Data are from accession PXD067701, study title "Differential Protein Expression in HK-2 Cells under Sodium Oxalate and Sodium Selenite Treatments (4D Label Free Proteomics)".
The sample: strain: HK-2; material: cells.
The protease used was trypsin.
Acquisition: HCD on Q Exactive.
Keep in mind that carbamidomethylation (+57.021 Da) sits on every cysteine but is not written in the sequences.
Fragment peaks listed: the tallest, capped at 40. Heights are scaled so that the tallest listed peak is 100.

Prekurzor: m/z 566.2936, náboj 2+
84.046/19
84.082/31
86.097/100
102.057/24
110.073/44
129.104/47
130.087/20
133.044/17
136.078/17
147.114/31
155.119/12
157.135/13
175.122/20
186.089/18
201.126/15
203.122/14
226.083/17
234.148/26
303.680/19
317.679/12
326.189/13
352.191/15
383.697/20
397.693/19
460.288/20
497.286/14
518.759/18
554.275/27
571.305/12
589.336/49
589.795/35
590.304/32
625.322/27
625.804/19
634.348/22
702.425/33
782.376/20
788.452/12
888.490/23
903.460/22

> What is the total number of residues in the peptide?
The peptide has 10 residues.

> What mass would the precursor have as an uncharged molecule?
With 1.00728 as the proton mass, (m/z − 1.00728) × 2 = 1130.573 Da.

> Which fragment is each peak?
175.122 y1+ +R, 460.288 y4+ +TIA, 589.336 y5+ +E, 702.425 y6+ +I, 888.490 y8+ +GE, 226.083 b2-H2O+, 102.057 a1+, 84.046 imm. E-H2O, 86.097 imm. L/I

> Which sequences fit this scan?
ENGEIETIAR, 99%

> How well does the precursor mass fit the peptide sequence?
Calculated m/z 566.2857 implies an error of +14.0 ppm.

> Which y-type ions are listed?
y1, y4, y5, y6 and y8.